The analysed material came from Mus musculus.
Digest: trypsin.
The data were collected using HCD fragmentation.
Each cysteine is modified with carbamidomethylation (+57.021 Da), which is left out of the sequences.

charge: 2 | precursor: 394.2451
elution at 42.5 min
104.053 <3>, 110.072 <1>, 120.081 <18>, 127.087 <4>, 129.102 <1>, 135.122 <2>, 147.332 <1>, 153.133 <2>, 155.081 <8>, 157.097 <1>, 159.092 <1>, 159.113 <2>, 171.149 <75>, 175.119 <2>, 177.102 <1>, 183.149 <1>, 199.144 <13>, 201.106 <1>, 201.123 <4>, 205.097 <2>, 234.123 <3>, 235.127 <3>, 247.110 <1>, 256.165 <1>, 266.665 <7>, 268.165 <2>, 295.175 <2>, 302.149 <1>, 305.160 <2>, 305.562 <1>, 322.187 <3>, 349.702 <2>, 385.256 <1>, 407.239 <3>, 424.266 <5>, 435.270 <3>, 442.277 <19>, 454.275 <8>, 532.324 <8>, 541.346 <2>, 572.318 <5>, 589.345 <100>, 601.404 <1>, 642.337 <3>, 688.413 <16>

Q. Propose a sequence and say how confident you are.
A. VVGPIRF
ID confidence: 0.98

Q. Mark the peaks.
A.
m/z 322.187: y2
m/z 435.270: y3
m/z 532.324: y4
m/z 266.665: y4 2+
m/z 589.345: y5
m/z 295.175: y5 2+
m/z 688.413: y6
m/z 199.144: b2
m/z 256.165: b3
m/z 305.160: y2-NH3
m/z 572.318: y5-NH3
m/z 171.149: a2
m/z 127.087: internal GP-CO
m/z 129.102: internal VG-CO
m/z 155.081: internal GP
m/z 157.097: internal VG
m/z 268.165: internal GPI
m/z 424.266: internal GPIR
m/z 120.081: immonium F

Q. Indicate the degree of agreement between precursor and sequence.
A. The theoretical value, m/z 394.2449, yields a relative error of +0.6 ppm.

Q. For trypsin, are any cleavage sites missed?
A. The number of missed sites is 1: after R6.